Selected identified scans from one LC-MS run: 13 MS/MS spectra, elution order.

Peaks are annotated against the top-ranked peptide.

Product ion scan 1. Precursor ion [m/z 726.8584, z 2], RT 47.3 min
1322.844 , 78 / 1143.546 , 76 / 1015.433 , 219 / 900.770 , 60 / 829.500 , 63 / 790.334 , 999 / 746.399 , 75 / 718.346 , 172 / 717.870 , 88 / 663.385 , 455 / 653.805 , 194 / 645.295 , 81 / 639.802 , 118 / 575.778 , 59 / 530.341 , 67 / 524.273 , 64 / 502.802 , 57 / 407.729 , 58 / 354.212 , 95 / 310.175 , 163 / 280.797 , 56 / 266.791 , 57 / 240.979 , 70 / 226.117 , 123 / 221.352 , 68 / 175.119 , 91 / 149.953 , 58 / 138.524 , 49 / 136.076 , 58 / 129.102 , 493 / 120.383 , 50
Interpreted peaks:
129.10  y1-18
136.08  immonium Y
226.12  internal-PQ
310.18  y2
354.21  internal-PQK
645.30  b10-17^2
653.81  b10^2
663.39  y5
718.35  precursor-17^2
790.33  b6
1015.43  b8
1143.55  b9
Best hit: C(+57.02)RMQVDPQKYK
Assignment confidence: 90%
Competing matches: nothing close
Precursor mass error: +0.6 ppm
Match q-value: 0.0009

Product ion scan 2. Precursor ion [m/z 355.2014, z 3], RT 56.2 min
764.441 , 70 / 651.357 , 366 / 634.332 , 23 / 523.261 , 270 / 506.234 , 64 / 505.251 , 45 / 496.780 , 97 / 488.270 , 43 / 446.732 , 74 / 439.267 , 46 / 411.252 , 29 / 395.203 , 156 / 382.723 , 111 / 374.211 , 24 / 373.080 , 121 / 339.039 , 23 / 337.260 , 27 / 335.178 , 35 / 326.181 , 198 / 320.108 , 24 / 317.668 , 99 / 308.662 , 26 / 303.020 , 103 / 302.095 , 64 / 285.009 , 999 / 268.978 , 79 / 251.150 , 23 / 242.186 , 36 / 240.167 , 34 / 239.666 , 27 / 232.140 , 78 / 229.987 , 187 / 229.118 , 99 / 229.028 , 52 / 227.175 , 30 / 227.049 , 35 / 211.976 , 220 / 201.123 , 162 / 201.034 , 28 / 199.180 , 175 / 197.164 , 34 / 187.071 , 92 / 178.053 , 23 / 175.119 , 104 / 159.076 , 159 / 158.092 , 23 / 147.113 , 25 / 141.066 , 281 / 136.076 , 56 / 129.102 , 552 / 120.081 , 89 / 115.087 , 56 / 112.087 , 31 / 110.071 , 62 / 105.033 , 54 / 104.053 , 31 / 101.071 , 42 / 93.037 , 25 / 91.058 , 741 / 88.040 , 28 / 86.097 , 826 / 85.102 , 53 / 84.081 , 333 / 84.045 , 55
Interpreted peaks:
84.05  immonium Q-17
84.08  immonium K-17
86.10  immonium L/I
88.04  immonium D
101.07  immonium Q
112.09  immonium R-17
136.08  immonium Y
158.09  y1-17
159.08  a2
175.12  y1
187.07  b2
232.14  y2
317.67  y5-17^2
326.18  y5^2
374.21  y6-17^2
382.72  y6^2
395.20  y3
439.27  y7^2
488.27  y8-17^2
496.78  y8^2
505.25  y4-18
506.23  y4-17
523.26  y4
634.33  y5-17
651.36  y5
764.44  y6
Best hit: ADLIKQYGR
Assignment confidence: 99%
Competing matches: nothing close
Precursor mass error: +0.2 ppm
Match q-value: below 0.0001
Species: Homo sapiens

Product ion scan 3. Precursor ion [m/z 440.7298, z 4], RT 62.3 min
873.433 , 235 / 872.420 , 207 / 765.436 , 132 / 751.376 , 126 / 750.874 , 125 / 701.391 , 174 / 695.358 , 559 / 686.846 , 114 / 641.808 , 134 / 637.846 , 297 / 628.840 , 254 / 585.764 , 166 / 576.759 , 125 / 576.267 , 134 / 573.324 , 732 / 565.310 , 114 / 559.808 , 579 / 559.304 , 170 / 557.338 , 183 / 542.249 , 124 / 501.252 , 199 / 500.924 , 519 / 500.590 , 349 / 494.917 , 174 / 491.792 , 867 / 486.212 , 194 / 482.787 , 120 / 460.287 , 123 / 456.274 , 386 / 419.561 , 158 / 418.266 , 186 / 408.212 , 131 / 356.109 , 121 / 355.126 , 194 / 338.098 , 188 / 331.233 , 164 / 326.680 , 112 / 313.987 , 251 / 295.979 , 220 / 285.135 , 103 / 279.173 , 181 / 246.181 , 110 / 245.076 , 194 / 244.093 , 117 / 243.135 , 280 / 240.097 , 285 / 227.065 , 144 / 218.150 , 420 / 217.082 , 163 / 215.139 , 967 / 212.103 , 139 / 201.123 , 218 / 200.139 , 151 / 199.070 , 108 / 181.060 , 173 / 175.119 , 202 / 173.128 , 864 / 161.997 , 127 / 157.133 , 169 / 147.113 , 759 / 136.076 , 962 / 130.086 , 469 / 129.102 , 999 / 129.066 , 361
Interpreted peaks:
129.10  y1-18
130.09  y1-17
136.08  immonium Y
147.11  y1
200.14  y2-18
201.12  y2-17
215.14  a2
217.08  internal-DE-28
218.15  y2
227.07  internal-DE-18
243.14  b2
244.09  internal-QD
245.08  internal-DE
331.23  y3
418.27  y4
456.27  y8^2
482.79  y9-18^2
491.79  y9^2
573.32  y10^2
628.84  y11-18^2
637.85  y11^2
686.85  y12-17^2
695.36  y12^2
750.87  y13-17^2
751.38  y13-17^2 isotope
Best hit: LEQDEYALRSHSLAK
Assignment confidence: 99%
Competing matches: nothing close
Precursor mass error: +0.0 ppm
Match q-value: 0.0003
Species: Homo sapiens

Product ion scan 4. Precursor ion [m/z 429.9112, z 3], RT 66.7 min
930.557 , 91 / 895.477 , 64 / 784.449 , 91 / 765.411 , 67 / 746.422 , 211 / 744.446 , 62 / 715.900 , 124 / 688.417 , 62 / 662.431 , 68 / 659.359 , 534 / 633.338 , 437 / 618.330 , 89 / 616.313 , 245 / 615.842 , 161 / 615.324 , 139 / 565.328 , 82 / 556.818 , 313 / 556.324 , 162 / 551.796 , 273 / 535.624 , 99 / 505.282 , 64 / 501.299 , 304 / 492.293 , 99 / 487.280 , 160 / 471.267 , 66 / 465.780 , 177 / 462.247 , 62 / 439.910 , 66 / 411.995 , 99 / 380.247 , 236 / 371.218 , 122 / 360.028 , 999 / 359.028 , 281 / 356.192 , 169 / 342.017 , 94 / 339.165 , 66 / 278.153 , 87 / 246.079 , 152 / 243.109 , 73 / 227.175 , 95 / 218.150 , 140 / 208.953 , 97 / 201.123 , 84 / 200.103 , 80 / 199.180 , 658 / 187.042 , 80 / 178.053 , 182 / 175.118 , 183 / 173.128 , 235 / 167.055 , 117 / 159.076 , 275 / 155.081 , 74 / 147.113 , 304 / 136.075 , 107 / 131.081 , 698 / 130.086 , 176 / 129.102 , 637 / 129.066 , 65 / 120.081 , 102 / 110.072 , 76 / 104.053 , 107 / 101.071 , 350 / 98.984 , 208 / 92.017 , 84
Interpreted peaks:
101.07  immonium Q
104.05  immonium M
129.10  y1-18
130.09  y1-17
131.08  a2
147.11  y1
159.08  b2
200.10  internal-AGA
201.12  y2-17
218.15  y2
465.78  y9^2
501.30  y10^2
556.82  y11-17^2
565.33  y11^2
930.56  y9
Best hit: SAQAGAIRLAMAK
Assignment confidence: 90%
Competing matches: nothing close
Precursor mass error: -0.9 ppm
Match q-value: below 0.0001
Species: Homo sapiens

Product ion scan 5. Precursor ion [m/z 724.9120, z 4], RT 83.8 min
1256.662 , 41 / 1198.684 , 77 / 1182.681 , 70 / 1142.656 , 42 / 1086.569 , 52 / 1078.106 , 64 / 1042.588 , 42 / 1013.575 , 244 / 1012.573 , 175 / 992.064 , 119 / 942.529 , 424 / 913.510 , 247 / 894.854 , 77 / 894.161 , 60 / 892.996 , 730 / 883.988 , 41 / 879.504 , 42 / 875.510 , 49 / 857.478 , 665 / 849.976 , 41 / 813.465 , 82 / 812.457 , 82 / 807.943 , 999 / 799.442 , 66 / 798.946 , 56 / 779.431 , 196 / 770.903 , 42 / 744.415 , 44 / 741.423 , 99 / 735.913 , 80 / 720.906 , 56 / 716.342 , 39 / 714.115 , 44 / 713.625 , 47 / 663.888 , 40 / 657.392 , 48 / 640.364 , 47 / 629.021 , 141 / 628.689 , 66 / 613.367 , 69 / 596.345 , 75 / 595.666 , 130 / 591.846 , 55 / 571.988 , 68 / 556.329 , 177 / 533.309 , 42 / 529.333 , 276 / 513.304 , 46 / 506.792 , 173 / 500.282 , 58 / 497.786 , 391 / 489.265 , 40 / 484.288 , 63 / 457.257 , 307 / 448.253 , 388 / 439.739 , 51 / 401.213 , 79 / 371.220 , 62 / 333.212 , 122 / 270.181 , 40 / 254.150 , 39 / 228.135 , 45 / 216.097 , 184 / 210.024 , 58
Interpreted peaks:
216.10  b2
228.14  internal-AVG
270.18  internal-VVA
333.21  y3
401.21  b4
448.25  b9-18^2
457.26  b9^2
497.79  b10-18^2
500.28  b5
506.79  b10^2
529.33  y5
556.33  b11^2
591.85  b12^2
596.35  b6-17
613.37  b6
629.02  y20^3
640.36  y6-18
741.42  b7
812.46  b8
813.47  b8 isotope
875.51  y27^3
913.51  b9
1012.57  b10
1182.68  b12
Best hit: SQGKVLQATVVAVGSGGKGKSGEIEPVSVK
Assignment confidence: 90%
Competing matches: nothing close
Precursor mass error: +5.5 ppm
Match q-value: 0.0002

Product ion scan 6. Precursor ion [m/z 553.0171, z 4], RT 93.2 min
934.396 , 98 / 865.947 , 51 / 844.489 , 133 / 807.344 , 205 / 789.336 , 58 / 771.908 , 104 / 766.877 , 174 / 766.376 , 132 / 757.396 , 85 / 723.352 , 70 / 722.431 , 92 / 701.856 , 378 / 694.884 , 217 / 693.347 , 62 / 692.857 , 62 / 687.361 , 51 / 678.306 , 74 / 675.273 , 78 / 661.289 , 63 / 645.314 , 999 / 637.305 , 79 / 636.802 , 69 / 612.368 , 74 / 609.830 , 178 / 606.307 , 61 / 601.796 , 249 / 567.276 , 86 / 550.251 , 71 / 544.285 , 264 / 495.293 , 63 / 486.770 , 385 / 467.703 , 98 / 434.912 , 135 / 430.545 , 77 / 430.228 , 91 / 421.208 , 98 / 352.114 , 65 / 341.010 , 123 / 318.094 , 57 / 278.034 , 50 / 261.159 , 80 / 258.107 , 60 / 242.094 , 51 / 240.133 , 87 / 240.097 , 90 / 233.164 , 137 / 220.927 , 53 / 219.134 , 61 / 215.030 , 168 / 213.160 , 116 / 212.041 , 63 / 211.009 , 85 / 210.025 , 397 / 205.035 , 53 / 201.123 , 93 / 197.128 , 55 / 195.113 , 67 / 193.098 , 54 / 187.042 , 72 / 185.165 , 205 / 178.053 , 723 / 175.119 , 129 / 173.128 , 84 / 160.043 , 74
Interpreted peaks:
173.13  internal-LS-28
175.12  y1
201.12  internal-LS
240.10  internal-EQ-18
240.13  b2-18
258.11  internal-EQ
318.09  internal-SDD
421.21  b3
430.23  y6^2
430.55  y10^3
486.77  y7^2
544.29  y8^2
550.25  b4
601.80  y9^2
606.31  y4-17
636.80  y10-17^2
637.31  y10-17^2 isotope
645.31  y10^2
661.29  b5-17
678.31  b5
692.86  y11-18^2
693.35  y11-17^2
701.86  y11^2
766.38  y12^2
766.88  y12^2 isotope
789.34  b6-18
807.34  b6
Best hit: KEYEQELSDDLHVERYR
Assignment confidence: 99%
Competing matches: nothing close
Precursor mass error: -2.5 ppm
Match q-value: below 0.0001
Species: Homo sapiens

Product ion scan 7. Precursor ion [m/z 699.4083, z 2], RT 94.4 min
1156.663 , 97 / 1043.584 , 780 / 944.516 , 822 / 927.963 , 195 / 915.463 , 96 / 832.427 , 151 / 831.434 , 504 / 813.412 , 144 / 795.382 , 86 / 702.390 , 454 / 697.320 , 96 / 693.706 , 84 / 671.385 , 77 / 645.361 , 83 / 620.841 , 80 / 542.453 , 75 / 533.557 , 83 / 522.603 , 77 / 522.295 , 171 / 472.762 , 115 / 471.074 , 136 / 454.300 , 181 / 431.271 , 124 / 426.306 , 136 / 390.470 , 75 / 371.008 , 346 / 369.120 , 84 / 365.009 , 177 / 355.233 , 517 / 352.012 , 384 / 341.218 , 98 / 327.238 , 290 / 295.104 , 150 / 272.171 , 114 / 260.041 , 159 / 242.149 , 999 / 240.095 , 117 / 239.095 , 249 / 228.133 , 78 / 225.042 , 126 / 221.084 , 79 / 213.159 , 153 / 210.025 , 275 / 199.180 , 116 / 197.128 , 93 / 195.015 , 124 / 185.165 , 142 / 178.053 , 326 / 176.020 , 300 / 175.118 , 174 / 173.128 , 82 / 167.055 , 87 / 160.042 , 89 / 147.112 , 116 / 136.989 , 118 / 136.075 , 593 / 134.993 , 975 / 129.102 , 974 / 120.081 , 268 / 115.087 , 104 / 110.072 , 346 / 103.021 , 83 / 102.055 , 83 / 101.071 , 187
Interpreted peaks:
101.07  a2
102.06  immonium E
129.10  y1-18
147.11  y1
242.15  b3
327.24  a4
355.23  b4
426.31  a5
431.27  y4
454.30  b5
472.76  y9^2
522.30  y10^2
645.36  y6
702.39  y7
813.41  y8-18
831.43  y8
944.52  y9
1043.58  y10
1156.66  y11
Best hit: GALIVLEGVDRAGK
Assignment confidence: 99%
Competing matches: nothing close
Precursor mass error: -1.3 ppm
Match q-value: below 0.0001

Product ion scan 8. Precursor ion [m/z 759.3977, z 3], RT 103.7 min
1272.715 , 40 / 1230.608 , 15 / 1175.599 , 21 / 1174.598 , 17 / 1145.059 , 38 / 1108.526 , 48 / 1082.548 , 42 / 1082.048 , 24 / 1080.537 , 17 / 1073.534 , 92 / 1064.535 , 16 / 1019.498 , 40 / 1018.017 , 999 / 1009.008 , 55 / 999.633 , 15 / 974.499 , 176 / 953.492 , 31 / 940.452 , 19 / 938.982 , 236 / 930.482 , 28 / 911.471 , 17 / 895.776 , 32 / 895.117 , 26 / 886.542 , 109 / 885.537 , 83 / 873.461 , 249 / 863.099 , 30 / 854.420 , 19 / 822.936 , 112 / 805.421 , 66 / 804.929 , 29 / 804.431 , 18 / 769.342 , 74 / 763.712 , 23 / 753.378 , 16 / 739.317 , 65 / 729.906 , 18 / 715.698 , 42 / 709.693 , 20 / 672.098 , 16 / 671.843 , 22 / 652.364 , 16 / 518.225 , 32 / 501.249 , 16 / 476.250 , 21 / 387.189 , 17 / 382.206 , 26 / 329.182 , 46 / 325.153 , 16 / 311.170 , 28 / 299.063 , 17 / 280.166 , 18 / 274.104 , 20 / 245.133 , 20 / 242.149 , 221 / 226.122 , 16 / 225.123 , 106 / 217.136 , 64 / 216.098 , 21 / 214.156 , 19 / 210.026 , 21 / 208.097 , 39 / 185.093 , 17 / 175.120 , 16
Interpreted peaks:
214.16  a2
216.10  internal-QS
225.12  b2-17
242.15  b2
311.17  b3-18
329.18  b3
382.21  b4-18
729.91  y12^2
805.42  y6
822.94  y14^2
873.46  y15^2
938.98  y16^2
974.50  y17^2
1009.01  y18-18^2
1018.02  y18^2
1073.53  b11
1082.05  y19^2
1082.55  y19^2 isotope
Best hit: LQSAMTEGGVVLREPQRIYE
Assignment confidence: 90%
Competing matches: nothing close
Precursor mass error: +3.6 ppm
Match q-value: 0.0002
Species: Homo sapiens

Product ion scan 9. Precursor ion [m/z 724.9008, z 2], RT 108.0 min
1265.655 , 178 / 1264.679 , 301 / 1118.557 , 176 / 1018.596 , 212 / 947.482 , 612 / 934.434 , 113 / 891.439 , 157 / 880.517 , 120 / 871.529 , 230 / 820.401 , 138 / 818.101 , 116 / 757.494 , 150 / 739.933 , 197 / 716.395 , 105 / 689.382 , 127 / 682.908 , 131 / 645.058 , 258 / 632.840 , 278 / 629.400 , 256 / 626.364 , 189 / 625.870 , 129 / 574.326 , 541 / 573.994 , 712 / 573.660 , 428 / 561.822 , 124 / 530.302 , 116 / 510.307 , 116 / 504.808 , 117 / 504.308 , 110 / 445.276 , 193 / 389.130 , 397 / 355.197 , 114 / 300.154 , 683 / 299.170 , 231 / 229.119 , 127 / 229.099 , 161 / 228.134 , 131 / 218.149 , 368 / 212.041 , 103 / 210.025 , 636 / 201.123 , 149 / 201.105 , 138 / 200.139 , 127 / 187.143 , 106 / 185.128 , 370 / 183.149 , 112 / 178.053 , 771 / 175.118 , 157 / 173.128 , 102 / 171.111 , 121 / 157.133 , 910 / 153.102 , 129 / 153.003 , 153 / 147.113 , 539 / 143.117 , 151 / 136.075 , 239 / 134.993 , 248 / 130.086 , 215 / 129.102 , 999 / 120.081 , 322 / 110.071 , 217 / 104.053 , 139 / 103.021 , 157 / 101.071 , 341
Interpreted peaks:
104.05  immonium M
120.08  immonium F
129.10  y1-18
130.09  y1-17
147.11  y1
157.13  a2
185.13  b2
200.14  y2-18
201.12  y2-17
218.15  y2
299.17  internal-AIN
300.15  b3
445.28  y4
629.40  y6
632.84  y11^2
689.38  y12^2
716.40  precursor-17^2
757.49  y7
820.40  b7
871.53  y8
891.44  b8
1018.60  y9
1118.56  b10
1264.68  y11
Best hit: AIDMFNKAINLAK
Assignment confidence: 99%
Competing matches: nothing close
Precursor mass error: +0.9 ppm
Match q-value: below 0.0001

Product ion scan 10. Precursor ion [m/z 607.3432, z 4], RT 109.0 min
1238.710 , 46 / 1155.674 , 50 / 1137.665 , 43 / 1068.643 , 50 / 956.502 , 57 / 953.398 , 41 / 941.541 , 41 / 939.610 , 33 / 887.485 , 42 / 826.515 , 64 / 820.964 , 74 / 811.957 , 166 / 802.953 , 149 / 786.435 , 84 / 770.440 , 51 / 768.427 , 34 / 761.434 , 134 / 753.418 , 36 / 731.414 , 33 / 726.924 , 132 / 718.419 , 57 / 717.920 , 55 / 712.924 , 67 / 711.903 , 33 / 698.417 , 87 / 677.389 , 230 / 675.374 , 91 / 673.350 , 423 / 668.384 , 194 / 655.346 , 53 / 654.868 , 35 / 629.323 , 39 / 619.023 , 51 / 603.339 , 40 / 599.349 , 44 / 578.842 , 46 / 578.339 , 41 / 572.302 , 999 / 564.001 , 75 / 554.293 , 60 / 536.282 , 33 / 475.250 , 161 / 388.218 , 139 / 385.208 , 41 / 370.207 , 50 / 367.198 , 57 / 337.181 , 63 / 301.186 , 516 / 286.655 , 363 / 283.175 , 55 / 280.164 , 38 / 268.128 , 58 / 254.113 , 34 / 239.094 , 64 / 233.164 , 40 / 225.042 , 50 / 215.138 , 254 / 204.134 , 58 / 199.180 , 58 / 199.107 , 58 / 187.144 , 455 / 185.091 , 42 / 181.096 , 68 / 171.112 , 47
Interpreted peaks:
171.11  internal-PT-28
181.10  internal-PT-18
185.09  internal-SP
187.14  a2
199.11  internal-PT
204.13  y2
215.14  b2
283.18  y3-18
286.66  y6^2
301.19  y3
337.18  y7^2
370.21  y4-18
385.21  y8-17^2
388.22  y4
475.25  y5
554.29  y6-18
572.30  y6
578.34  b10^2
578.84  b10^2 isotope
599.35  b5
619.02  b17^3
655.35  y7-18
668.38  b12-18^2
673.35  y7
677.39  b12^2
698.42  b6
717.92  b13-18^2
718.42  b13-18^2 isotope
726.92  b13^2
761.43  b14-18^2
768.43  y8-18
770.44  b14^2
786.44  y8
811.96  b15-18^2
820.96  b15^2
826.52  b7
887.49  y9
956.50  y10-18
1068.64  b9
1137.67  b10-18
1155.67  b10
Best hit: TLLDRVKLESPTVSTLTPSSPGK
Assignment confidence: 99%
Competing matches: nothing close
Precursor mass error: +0.4 ppm
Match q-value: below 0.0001
Species: Homo sapiens

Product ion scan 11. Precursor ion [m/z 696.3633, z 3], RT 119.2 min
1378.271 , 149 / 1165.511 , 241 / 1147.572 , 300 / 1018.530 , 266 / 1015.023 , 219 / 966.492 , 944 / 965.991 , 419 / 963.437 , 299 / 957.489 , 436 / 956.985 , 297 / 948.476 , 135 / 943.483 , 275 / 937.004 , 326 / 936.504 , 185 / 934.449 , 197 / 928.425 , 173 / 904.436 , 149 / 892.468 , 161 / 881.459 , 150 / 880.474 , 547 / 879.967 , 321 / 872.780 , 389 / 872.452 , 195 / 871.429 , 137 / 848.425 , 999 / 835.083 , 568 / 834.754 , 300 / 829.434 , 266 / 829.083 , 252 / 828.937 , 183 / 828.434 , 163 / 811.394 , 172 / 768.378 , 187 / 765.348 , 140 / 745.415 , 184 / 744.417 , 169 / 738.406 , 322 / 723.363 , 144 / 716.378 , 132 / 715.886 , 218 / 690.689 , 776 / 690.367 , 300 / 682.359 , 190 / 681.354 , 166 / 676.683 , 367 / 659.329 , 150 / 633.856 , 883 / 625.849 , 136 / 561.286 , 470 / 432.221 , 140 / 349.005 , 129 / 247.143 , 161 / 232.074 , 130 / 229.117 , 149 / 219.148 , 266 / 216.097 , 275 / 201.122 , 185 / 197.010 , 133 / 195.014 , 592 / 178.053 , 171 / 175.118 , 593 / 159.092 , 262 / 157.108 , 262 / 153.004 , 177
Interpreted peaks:
157.11  y1-18
159.09  immonium W
175.12  y1
432.22  y3
561.29  y9^2
690.37  b12^2
690.69  precursor-17^3
738.41  b6
765.35  y6
768.38  y12^2
828.43  b14^2
828.94  b14^2 isotope
829.43  b14^2 2nd isotope
892.47  b15^2
904.44  y7-17
948.48  b16-17^2
956.99  b16^2
957.49  y16-17^2
965.99  y16^2
966.49  y16^2 isotope
Best hit: RPVQAWVESLRGFEQER
Assignment confidence: 99%
Competing matches: nothing close
Precursor mass error: -1.3 ppm
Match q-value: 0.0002

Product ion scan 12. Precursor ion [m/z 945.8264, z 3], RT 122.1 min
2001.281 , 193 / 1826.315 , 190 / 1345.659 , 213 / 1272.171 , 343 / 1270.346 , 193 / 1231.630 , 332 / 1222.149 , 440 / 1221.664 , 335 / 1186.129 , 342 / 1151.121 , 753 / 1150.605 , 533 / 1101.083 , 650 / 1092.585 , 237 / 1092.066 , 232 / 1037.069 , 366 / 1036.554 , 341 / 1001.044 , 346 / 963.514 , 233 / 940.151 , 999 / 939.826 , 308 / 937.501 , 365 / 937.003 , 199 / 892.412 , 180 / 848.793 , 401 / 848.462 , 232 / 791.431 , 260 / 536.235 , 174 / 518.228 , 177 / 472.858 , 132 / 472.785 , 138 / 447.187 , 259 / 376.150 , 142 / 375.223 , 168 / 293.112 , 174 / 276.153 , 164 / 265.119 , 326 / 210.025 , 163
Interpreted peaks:
265.12  a2
276.15  y2
293.11  b2
375.22  y3
376.15  b3-18
447.19  b4-18
518.23  b5-18
536.24  b5
937.00  y16^2
937.50  y16^2 isotope
939.83  precursor-18^3
940.15  precursor-17^3
1001.04  y17^2
1036.55  y18^2
1092.07  b20-18^2
1092.59  y19-17^2
1101.08  y19^2
1150.61  y20^2
1186.13  y21^2
1221.66  y22^2
1272.17  y23^2
Best hit: EYTAAVEAKQVAQQEAQRAQFLVEK
Assignment confidence: 90%
Competing matches: nothing close
Precursor mass error: +0.4 ppm
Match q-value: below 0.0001
Species: Homo sapiens

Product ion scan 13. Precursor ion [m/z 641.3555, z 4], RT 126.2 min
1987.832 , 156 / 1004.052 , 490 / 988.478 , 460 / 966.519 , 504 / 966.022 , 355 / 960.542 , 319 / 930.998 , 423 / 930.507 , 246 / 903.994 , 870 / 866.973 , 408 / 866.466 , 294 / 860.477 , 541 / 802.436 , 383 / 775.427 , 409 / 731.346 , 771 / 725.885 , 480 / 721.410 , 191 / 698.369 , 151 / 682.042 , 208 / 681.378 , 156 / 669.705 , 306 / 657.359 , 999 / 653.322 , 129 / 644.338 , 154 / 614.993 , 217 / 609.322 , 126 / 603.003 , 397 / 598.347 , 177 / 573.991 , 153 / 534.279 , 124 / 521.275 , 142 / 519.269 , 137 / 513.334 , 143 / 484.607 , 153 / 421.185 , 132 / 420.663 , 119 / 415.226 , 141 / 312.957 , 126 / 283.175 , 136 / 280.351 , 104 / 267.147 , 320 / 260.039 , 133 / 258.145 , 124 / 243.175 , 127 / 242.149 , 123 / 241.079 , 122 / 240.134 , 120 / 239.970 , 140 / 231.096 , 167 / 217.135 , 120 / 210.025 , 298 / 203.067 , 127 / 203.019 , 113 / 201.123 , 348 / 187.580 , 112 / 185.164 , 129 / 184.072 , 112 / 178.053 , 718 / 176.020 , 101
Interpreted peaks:
240.13  internal-LGS-18
242.15  b3
258.15  internal-LGS
573.99  y16^3
603.00  y17^3
657.36  y12^2
669.71  y19^3
725.89  y13^2
775.43  y14^2
860.48  y16^2
903.99  y17^2
960.54  y18^2
1004.05  y19^2
Best hit: AGLGSGLSLSGLVHPELSRSGELAVR
Assignment confidence: 90%
Competing matches: nothing close
Precursor mass error: +0.1 ppm
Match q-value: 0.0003
Species: Homo sapiens

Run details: The study covers Homo sapiens and Mus musculus. The proteins had been digested by trypsin. What were the spectra measured on? Q Exactive.